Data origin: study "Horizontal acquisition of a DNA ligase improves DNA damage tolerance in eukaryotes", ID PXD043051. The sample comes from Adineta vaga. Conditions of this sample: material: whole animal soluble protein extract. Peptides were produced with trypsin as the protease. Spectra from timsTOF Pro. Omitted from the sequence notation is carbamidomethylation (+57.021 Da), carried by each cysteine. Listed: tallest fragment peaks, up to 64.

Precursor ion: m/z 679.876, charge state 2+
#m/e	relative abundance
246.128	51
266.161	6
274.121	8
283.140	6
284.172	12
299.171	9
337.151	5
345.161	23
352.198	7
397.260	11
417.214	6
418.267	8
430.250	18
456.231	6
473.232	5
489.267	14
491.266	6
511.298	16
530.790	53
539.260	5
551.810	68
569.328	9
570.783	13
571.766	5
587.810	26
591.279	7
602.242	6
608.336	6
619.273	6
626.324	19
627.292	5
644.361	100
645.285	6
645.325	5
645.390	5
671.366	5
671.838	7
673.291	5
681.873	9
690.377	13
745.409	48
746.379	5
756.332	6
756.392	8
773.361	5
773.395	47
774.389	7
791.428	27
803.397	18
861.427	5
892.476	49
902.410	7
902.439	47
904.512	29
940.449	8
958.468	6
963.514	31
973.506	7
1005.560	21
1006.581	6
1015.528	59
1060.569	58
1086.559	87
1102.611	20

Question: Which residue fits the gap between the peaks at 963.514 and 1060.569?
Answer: Here the gap is 97.055, a match for proline (P) with its residue mass of 97.053.

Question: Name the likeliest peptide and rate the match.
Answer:
1) LANPAFTPEISAK - secure, 99%

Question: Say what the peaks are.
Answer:
m/z 418.267: y4
m/z 644.361: y6
m/z 745.409: y7
m/z 892.476: y8
m/z 963.514: y9
m/z 1060.569: y10
m/z 530.790: y10 2+
m/z 587.810: y11 2+
m/z 299.171: b3
m/z 283.140: internal-ANP
m/z 417.214: internal-PAFT

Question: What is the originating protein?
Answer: AAA+ ATPase domain-containing protein (EDS130_LOCUS21941, A0A814RSU4, Adineta ricciae), residues 3826 to 3838 (not unique: other genes encoding it, 18).

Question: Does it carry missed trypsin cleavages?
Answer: It has none.

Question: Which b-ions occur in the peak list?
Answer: b3.